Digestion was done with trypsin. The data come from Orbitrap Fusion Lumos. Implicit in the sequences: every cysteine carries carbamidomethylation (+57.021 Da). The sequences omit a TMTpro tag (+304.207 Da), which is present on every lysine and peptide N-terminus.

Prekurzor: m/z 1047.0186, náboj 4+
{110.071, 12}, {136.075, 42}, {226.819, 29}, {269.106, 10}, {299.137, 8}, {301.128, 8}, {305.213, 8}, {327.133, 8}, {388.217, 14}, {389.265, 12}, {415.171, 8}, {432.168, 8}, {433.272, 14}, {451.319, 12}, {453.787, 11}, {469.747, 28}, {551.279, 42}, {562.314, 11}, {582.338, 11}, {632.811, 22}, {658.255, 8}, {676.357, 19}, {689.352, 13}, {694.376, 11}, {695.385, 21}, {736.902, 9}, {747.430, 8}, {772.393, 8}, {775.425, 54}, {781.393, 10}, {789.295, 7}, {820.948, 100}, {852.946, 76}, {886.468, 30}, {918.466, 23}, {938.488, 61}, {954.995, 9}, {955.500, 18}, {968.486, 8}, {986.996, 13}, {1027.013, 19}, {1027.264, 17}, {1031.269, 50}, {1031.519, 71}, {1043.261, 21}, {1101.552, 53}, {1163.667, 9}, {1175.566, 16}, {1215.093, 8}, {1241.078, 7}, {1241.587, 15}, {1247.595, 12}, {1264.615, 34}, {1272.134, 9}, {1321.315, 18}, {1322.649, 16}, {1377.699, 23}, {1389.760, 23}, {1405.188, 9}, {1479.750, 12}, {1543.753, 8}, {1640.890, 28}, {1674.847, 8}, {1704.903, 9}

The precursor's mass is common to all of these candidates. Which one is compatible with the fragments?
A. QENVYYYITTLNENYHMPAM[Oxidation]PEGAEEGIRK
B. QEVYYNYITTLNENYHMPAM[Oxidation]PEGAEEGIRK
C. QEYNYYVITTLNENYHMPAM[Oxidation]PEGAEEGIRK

Selected: A, QENVYYYITTLNENYHMPAM[Oxidation]PEGAEEGIRK. Count of matched b and y ions: 20 for A, 18 for B and 17 for C.

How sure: 99%
Peak identities: 110.071 (immonium H) | 136.075 (immonium Y) | 269.106 (internal HM) | 299.137 (internal YY-CO) | 301.128 (internal YH) | 305.213 (cleaved tag) | 327.133 (internal YY) | 389.265 (y4^2+) | 415.171 (internal NYH) | 432.168 (internal YHM) | 433.272 (b1) | 451.319 (y1) | 453.787 (y5^2+) | 562.314 (b2) | 582.338 (y8^2+) | 676.357 (b3) | 695.385 (y10^2+) | 747.430 (a4) | 775.425 (b4) | 820.948 (y13-CH4SO^2+) | 852.946 (y13^2+) | 886.468 (y14-CH4SO^2+) | 918.466 (y14^2+) | 938.488 (b5) | 954.995 (y15-CH4SO^2+) | 955.500 (y15-CH4SO^2+ iso1) | 986.996 (y15^2+) | 1101.552 (b6) | 1163.667 (y8) | 1175.566 (b16^2+) | 1241.078 (b17^2+) | 1241.587 (b17^2+ iso1) | 1247.595 (b7-NH3) | 1264.615 (b7) | 1377.699 (b8) | 1389.760 (y10) | 1640.890 (y13-CH4SO)